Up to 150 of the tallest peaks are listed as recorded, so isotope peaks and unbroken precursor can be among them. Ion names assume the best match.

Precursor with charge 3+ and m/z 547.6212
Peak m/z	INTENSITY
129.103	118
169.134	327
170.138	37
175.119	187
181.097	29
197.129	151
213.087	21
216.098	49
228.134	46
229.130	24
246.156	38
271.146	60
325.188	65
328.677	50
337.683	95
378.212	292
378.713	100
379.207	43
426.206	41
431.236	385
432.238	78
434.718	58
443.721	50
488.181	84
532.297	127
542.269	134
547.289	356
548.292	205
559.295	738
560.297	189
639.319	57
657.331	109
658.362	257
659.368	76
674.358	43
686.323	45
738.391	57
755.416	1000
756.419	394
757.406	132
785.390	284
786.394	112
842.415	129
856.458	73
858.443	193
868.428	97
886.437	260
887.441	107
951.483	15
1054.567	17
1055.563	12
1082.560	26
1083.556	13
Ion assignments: 175.12: y1; 246.16: y2; 431.24: y4; 559.30: y5; 658.36: y6; 755.42: y7; 378.21: y7++; 856.46: y8; 228.13: b2; 657.33: b6; 785.39: b7; 886.44: b8; 443.72: b8++; 1082.56: b10; 229.13: y2-NH3; 542.27: y5-NH3; 738.39: y7-NH3; 639.32: b6-H2O; 868.43: b8-H2O; 434.72: b8-H2O++; 858.44: a8; 1054.57: a10; 169.13: int(PV-CO); 197.13: int(PV); 216.10: int(SQ); 325.19: int(PVQ); 170.14: int(PV-CO) isotope; 378.71: y7++ isotope; 432.24: y4 isotope; 560.30: y5 isotope; 659.37: y6 isotope; 756.42: y7 isotope; 786.39: b7 isotope; 887.44: b8 isotope; 1055.56: a10 isotope; 1083.56: b10 isotope
Leading candidate: VQRGESQTPVQGQAR (prob. 0.99)
PTMs: none
Formula: C66H113N25O24
Calculated monoisotopic mass: 1639.8390 Da
Mass error: +1.7 ppm
Intensity explained: 79%
Bonds covered: 9 of 14
Protein: Bromodomain adjacent to zinc finger domain protein 2A (Baz2a, Q91YE5)
Residues: 713-727
Measured neutral mass: 1639.842 Da

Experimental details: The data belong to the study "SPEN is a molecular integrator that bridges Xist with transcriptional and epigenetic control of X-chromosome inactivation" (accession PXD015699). This sample is of Mus musculus origin. The peptides result from digestion with trypsin. The instrument in this experiment was Q Exactive HF-X; ions were fragmented by HCD.